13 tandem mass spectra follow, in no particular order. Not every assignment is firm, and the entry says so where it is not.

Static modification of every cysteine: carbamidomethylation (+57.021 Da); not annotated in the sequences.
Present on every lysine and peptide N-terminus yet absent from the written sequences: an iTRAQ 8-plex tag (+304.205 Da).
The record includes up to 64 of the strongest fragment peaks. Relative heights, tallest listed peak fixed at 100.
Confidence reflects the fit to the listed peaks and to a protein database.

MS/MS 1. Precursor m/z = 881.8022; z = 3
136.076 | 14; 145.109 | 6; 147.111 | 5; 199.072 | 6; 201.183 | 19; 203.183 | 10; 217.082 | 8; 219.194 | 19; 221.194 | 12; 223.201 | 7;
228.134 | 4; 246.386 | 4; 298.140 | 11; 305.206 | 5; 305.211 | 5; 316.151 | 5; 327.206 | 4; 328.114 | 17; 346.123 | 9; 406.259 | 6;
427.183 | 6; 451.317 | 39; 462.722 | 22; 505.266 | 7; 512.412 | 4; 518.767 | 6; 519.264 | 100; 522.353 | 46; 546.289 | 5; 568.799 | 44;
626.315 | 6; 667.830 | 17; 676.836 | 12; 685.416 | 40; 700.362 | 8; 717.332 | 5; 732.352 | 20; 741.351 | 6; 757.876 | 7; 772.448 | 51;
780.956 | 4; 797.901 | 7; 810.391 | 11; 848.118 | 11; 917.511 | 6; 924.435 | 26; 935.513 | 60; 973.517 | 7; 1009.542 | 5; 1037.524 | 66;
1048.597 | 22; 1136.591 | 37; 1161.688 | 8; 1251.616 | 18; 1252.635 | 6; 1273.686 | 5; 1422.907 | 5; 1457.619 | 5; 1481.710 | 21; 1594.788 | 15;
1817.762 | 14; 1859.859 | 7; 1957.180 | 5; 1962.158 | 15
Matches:
1. TM(ox)QENLVDTELIYSYAK isolated at M+1 (confidence 99%)
Matched peaks: 136.076 immonium Y; 199.072 int DT-H2O; 217.082 int DT; 228.134 int NL; 298.140 int VDT-H2O; 305.211 cleaved tag; 316.151 int VDT; 327.206 int NLV; 328.114 int DTE-H2O; 346.123 int DTE; 406.259 b1; 451.317 y1; 522.353 y2; 685.416 y3; 772.448 y4; 810.391 b4; 924.435 b5; 935.513 y5; 973.517 b6-CH4SO; 1037.524 b6; 1048.597 y6; 1136.591 b7; 1161.688 y7; 1251.616 b8; 1252.635 b8 13C; 1273.686 y8-NH3; 1481.710 b10; 1594.788 b11

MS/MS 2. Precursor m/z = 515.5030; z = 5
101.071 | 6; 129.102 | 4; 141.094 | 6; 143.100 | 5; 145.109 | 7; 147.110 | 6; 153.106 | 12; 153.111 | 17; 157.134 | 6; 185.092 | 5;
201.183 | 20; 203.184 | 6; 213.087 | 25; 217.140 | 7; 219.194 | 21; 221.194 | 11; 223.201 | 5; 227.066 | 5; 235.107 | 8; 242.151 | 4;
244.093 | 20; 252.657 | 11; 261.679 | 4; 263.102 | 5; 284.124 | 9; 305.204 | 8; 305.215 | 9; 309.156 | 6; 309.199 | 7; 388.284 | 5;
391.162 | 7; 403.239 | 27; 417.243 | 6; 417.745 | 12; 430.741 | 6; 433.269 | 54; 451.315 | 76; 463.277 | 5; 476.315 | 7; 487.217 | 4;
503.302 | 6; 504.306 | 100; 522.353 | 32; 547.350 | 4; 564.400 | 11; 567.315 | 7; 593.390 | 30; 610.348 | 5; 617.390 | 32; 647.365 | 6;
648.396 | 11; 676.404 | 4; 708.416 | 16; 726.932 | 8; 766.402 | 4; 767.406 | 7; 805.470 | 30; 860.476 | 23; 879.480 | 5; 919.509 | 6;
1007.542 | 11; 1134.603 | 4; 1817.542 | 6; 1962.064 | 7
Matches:
1. QAIQDFLTKNPDAAK isolated at M+1 (confidence 99%)
Matched peaks: 101.071 immonium Q; 185.092 int PD-CO; 213.087 int PD; 235.107 int DF-CO; 242.151 int IQ; 244.093 int QD; 261.679 y2++; 263.102 int DF; 284.124 int PDA; 305.215 cleaved tag; 391.162 int QDF; 403.239 y5++; 433.269 b1; 451.315 y1; 476.315 a2; 504.306 b2; 522.353 y2; 547.350 int KN; 593.390 y3; 617.390 b3; 648.396 int TKN; 676.404 y7++; 708.416 y4; 726.932 y8++; 805.470 y5; 860.476 b5; 919.509 y6; 1007.542 b6

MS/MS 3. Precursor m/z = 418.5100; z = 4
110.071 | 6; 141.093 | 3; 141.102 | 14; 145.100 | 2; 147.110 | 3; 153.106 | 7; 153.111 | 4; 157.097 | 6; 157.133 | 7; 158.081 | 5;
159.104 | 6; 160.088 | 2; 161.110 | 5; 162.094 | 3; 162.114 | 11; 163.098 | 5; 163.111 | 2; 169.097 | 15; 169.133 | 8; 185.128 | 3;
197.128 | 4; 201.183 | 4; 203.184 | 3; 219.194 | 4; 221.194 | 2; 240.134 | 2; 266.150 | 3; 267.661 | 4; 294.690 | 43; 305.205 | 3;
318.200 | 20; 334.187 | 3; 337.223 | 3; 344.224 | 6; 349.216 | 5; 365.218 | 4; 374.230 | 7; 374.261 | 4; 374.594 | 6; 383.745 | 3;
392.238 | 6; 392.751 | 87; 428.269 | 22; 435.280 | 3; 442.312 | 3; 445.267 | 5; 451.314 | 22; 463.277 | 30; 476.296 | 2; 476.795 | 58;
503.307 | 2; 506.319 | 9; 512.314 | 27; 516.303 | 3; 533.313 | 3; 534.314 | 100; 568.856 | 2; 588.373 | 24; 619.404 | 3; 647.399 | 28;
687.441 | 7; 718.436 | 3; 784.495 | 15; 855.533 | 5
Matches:
1. SAAIAPAPVHK isolated at M+1 (confidence 99%)
Matched peaks: 110.071 immonium H; 141.102 int AP-CO; 157.133 int AI-CO; 169.097 int AP; 169.133 int PV-CO; 185.128 int AI; 197.128 int PV; 240.134 int APA; 266.150 int PAP; 294.690 y2++; 318.200 y6+++; 334.187 int PVH; 344.224 y3++; 365.218 int PAPV; 392.238 b1; 392.751 y4++; 428.269 y5++; 435.280 a2; 445.267 b2-H2O; 451.314 y1; 463.277 b2; 476.795 y6++; 506.319 a3; 512.314 y7++; 516.303 b3-H2O; 534.314 b3; 568.856 y8++; 588.373 y2; 619.404 a4; 647.399 b4; 687.441 y3; 718.436 b5; 784.495 y4; 855.533 y5

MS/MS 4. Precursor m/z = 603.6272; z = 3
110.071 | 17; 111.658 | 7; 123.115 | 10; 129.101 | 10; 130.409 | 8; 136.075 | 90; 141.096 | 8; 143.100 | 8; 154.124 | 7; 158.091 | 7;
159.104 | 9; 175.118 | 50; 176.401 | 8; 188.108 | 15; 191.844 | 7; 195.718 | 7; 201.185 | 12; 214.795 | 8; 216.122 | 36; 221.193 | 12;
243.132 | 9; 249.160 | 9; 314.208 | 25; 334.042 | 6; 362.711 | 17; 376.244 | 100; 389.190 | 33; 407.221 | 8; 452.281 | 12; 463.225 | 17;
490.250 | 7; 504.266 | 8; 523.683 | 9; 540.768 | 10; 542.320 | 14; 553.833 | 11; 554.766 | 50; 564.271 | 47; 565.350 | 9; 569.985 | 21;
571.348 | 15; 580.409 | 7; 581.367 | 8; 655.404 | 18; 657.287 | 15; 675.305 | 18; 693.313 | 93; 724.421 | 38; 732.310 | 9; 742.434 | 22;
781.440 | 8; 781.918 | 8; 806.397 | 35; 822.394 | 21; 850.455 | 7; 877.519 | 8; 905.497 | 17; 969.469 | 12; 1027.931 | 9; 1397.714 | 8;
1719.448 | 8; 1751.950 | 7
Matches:
1. APS(ph)ISYIETSSNR (confidence 90%)
2. APSIS(ph)YIETSSNR (confidence 5%)
The site of the modification is ambiguous.
Matched peaks under the best match: 136.075 immonium Y; 158.091 y1-NH3; 175.118 y1; 243.132 int IE; 376.244 b1; 463.225 y4; 542.320 b3-H3PO4; 564.271 y5; 655.404 b4-H3PO4; 675.305 y6-H2O; 693.313 y6; 742.434 b5-H3PO4; 806.397 y7; 822.394 b5-H2O; 905.497 b6-H3PO4; 969.469 y8

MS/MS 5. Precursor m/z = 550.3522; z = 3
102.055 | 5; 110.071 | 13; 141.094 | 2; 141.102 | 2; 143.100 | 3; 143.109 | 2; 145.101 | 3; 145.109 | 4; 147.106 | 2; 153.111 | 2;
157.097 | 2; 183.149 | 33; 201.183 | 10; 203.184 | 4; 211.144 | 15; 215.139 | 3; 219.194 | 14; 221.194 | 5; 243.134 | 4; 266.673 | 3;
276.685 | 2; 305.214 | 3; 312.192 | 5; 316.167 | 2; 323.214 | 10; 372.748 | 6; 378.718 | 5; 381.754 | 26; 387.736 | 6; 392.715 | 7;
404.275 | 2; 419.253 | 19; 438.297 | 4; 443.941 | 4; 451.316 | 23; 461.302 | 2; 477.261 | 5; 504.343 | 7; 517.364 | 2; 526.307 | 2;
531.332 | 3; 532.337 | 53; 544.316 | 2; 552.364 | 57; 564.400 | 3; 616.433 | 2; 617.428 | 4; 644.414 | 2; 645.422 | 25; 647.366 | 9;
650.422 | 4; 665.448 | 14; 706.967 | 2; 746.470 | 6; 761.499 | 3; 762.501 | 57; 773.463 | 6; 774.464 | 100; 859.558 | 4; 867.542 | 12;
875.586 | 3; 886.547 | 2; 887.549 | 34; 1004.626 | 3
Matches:
1. NLIELPITK (confidence 99%)
Matched peaks: 102.055 immonium E; 183.149 int LP-CO; 211.144 int LP; 215.139 int IT; 243.134 int IE; 276.685 y2++; 305.214 cleaved tag; 312.192 int PIT; 372.748 y4-H2O++; 381.754 y4++; 419.253 b1; 438.297 y5++; 451.316 y1; 504.343 a2; 532.337 b2; 552.364 y2; 617.428 a3; 645.422 b3; 665.448 y3; 746.470 a4; 762.501 y4; 774.464 b4; 859.558 a5; 875.586 y5; 887.549 b5; 1004.626 y6

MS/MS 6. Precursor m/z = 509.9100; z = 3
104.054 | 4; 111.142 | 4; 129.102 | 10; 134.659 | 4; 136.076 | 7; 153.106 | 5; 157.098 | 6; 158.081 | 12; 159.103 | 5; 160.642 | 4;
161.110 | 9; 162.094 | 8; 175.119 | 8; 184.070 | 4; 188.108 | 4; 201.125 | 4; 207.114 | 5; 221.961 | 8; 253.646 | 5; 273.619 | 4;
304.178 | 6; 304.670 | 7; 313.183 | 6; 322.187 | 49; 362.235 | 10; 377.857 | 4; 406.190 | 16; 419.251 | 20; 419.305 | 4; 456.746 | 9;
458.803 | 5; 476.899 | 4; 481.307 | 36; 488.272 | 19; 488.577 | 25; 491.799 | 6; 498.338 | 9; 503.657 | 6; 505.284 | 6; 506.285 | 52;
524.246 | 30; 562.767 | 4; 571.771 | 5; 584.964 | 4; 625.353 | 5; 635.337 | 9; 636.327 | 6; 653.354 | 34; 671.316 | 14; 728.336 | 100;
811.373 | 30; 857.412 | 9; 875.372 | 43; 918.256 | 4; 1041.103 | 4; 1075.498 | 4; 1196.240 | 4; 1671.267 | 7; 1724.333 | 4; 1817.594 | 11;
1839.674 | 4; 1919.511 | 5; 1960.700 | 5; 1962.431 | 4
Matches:
1. NSFM(ox)GFSDFR (confidence 99%)
Matched peaks: 104.054 immonium M; 175.119 y1; 304.178 y2-H2O; 322.187 y2; 419.251 b1; 488.272 b2-H2O; 488.577 precursor-CH4SO+++; 506.285 b2; 524.246 y4; 636.327 b3-NH3; 653.354 b3; 671.316 y5; 728.336 y6; 811.373 y7-CH4SO; 857.412 b5; 875.372 y7

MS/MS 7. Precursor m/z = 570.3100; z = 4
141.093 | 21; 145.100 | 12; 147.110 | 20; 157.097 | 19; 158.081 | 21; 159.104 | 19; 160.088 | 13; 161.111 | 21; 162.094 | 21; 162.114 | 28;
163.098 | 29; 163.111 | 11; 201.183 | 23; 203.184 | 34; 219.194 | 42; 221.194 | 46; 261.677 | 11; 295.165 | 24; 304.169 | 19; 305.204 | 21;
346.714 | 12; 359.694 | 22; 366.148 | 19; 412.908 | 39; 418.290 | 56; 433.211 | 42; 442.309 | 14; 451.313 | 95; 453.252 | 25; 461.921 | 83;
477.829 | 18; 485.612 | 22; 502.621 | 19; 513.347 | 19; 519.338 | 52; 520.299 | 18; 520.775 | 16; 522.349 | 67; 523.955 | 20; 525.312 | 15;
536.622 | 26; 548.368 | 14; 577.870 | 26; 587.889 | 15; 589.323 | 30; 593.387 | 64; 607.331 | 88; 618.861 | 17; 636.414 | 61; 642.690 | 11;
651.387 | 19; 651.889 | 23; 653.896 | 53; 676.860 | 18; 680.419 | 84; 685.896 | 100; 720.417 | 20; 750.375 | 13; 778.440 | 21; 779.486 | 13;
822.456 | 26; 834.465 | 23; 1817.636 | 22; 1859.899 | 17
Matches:
1. ITS(ph)SM(ox)KM(ox)VSAAK (confidence 50%)
2. ITSS(ph)M(ox)KM(ox)VSAAK (confidence 50%)
The site of the modification is ambiguous.
Matched peaks under the best match: 261.677 y2++; 305.204 cleaved tag; 418.290 b1; 451.313 y1; 502.621 y8+++; 519.338 b2; 522.349 y2; 593.387 y3; 676.860 b6++; 680.419 y4; 750.375 b7++; 779.486 y5

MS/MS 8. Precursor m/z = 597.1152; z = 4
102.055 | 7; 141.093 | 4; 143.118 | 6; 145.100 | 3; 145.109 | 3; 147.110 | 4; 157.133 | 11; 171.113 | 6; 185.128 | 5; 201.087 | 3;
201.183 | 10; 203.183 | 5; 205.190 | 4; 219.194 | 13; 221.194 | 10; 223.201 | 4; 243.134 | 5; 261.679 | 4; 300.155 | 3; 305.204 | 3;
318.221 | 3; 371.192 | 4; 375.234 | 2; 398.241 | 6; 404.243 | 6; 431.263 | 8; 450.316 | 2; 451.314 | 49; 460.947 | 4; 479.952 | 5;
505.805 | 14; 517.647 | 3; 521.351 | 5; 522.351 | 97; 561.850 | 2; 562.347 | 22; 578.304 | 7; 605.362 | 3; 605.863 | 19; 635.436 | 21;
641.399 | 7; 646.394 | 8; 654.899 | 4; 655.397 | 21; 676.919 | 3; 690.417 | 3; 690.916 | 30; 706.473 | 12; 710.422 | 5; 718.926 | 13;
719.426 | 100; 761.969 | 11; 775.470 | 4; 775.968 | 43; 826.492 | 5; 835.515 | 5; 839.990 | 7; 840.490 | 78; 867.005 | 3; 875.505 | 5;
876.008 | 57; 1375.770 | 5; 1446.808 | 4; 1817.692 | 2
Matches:
1. TGDKISVAGLEAIAK (confidence 99%)
Matched peaks: 102.055 immonium E; 143.118 int VA-CO; 157.133 int AI-CO; 171.113 int VA; 185.128 int AI; 201.087 int EA; 243.134 int LE; 261.679 y2++; 300.155 int GLE; 318.221 y3++; 371.192 int AGLE; 451.314 y1; 505.805 b4++; 522.351 y2; 562.347 b5++; 578.304 b3; 605.362 int GDK; 605.863 b6++; 635.436 y3; 646.394 b7-H2O++; 655.397 b7++; 690.916 b8++; 706.473 y4; 710.422 b9-H2O++; 719.426 b9++; 775.968 b10++; 835.515 y5; 840.490 b11++; 867.005 b12-H2O++; 876.008 b12++

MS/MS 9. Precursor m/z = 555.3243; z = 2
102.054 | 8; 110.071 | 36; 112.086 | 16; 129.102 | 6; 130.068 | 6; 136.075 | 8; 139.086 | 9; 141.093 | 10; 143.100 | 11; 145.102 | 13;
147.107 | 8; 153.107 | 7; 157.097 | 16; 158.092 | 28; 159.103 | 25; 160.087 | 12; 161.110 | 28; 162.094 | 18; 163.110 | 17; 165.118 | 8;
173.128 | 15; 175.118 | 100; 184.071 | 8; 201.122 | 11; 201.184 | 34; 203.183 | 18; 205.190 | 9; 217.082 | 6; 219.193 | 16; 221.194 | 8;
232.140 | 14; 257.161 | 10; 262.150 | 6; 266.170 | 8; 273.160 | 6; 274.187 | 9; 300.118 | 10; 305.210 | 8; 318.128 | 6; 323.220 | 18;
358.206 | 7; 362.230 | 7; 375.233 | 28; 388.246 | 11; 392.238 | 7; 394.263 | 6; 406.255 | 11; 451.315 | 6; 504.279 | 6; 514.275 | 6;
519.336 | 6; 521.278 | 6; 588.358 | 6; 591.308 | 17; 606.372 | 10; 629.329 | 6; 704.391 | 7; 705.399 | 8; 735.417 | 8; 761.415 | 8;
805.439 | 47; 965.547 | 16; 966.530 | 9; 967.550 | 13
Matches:
1. TLSETVR (confidence 99%)
Matched peaks: 102.054 immonium E; 112.086 immonium R-NH3; 158.092 y1-NH3; 175.118 y1; 257.161 y2-NH3; 274.187 y2; 300.118 int SET-H2O; 305.210 cleaved tag; 318.128 int SET; 358.206 y3-NH3; 375.233 y3; 406.255 b1; 504.279 y4; 519.336 b2; 588.358 b3-H2O; 591.308 y5; 606.372 b3; 704.391 y6; 735.417 b4

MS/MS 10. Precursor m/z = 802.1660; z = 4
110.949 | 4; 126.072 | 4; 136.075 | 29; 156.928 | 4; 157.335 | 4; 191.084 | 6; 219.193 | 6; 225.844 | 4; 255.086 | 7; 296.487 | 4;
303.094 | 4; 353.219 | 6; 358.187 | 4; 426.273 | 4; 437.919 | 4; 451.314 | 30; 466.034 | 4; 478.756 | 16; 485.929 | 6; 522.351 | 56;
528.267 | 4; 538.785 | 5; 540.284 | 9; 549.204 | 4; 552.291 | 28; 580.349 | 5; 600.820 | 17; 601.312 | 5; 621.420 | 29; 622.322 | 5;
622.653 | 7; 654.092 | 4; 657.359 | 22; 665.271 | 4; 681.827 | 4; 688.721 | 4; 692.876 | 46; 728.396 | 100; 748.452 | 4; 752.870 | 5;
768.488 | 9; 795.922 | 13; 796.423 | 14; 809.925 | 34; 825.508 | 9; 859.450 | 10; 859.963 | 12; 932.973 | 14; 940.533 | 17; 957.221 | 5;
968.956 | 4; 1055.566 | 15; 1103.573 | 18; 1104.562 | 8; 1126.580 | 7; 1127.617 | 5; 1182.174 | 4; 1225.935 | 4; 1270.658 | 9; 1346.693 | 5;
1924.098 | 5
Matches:
1. NTGHLEFPLAAYVM(ox)AGSADN(deam)GFVAK (confidence 90%)
Matched peaks: 136.075 immonium Y; 353.219 int PLAA; 451.314 y1; 478.756 b6++; 522.351 y2; 552.291 b7++; 600.820 b8++; 601.312 b8++ 13C; 621.420 y3; 657.359 b9++; 692.876 b10++; 728.396 b11++; 768.488 y4; 809.925 b12++; 825.508 y5; 859.450 b13++; 859.963 b13++ 13C; 932.973 b14++; 940.533 y6; 1055.566 y7; 1103.573 b7; 1104.562 b7 13C; 1270.658 y10

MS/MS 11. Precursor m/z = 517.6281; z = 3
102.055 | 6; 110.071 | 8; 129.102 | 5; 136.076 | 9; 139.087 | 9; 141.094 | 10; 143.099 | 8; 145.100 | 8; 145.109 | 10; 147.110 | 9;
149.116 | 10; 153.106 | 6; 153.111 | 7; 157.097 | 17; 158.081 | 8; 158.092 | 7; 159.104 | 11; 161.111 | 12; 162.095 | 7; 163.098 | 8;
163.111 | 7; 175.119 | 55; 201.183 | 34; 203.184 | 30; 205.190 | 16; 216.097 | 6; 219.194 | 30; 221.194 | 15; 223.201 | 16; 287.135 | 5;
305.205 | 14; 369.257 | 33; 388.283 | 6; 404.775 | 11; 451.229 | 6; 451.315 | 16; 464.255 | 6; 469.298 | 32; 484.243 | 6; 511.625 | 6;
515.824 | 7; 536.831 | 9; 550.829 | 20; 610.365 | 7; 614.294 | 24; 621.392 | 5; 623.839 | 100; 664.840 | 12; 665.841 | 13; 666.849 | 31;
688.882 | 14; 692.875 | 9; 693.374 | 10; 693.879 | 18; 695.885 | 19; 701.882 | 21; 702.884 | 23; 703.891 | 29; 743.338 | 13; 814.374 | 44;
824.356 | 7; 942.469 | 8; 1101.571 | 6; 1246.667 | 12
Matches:
1. KAEYFER (confidence 99%)
Matched peaks: 102.055 immonium E; 136.076 immonium Y; 158.092 y1-NH3; 175.119 y1; 287.135 y2-NH3; 369.257 b1++; 404.775 b2++; 451.229 y3; 469.298 b3++; 511.625 precursor-H2O+++; 550.829 b4++; 614.294 y4; 688.882 b6++; 743.338 y5; 814.374 y6

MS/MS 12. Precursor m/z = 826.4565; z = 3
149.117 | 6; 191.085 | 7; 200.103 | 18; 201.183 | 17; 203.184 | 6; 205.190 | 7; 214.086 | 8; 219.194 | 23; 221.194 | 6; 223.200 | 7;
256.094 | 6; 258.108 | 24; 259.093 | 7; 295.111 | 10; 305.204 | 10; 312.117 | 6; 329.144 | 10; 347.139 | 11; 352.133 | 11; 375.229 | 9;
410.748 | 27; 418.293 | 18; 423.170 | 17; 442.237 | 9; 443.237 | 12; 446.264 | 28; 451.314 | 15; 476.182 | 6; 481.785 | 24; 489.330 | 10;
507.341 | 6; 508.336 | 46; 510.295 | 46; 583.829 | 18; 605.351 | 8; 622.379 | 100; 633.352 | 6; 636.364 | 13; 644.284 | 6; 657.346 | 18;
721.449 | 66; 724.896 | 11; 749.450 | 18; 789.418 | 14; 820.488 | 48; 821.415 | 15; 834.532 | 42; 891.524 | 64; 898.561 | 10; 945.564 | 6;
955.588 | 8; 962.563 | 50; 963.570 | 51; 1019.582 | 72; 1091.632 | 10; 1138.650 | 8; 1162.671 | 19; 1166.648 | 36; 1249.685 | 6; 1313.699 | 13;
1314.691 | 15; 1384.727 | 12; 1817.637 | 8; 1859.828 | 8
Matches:
1. LAM(ox)LAAAGFM(ox)AQELVDGK isolated at M+1 (confidence 99%)
Matched peaks: 200.103 int AAG; 329.144 int AQE; 347.139 int M(ox)AQ; 352.133 int GFM(ox); 418.293 b1; 423.170 int AGFM(ox); 451.314 y1; 476.182 int M(ox)AQE; 489.330 b2; 508.336 y2; 605.351 y3-H2O; 636.364 b3; 721.449 a4; 749.450 b4; 820.488 b5; 891.524 b6; 898.561 b7-CH4SO; 955.588 b8-CH4SO; 962.563 b7; 963.570 b7 13C; 1019.582 b8; 1138.650 a9; 1166.648 b9; 1249.685 b10-CH4SO; 1313.699 b10; 1314.691 b10 13C; 1384.727 b11

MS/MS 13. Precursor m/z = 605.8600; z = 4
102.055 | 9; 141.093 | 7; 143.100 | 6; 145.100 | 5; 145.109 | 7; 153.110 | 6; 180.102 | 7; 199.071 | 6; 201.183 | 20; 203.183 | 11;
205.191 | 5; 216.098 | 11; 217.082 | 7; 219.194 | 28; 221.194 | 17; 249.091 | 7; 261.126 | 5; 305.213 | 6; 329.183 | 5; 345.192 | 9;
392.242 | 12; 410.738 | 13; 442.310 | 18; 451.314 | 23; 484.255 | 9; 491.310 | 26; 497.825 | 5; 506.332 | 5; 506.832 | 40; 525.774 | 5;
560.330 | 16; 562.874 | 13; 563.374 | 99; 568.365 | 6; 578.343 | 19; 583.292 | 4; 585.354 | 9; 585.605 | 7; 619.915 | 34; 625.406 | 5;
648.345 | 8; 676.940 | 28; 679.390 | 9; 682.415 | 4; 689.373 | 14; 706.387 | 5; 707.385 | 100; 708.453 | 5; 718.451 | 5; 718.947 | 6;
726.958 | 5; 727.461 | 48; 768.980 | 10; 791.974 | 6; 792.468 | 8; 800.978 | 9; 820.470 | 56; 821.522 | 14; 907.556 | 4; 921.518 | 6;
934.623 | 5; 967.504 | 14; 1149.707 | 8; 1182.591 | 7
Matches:
1. SVSELM(ox)TNIIEKK (confidence 99%)
Matched peaks: 102.055 immonium E; 199.071 int SE-H2O; 216.098 int TN; 217.082 int SE; 249.091 int M(ox)T; 261.126 int LM(ox); 305.213 cleaved tag; 329.183 int TNI; 392.242 b1; 442.310 y2++; 451.314 y1; 491.310 b2; 497.825 y3-H2O++; 506.832 y3++; 560.330 b3-H2O; 563.374 y4++; 578.343 b3; 619.915 y5++; 676.940 y6++; 679.390 a4; 689.373 b4-H2O; 707.385 b4; 718.451 y7-H2O++; 718.947 y7-NH3++; 727.461 y7++; 768.980 y8-CH4SO++; 791.974 y8-H2O++; 792.468 y8-NH3++; 800.978 y8++; 820.470 b5; 967.504 b6; 1182.591 b8

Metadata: The material is from Phaeodactylum tricornutum. Run on LTQ Orbitrap Velos.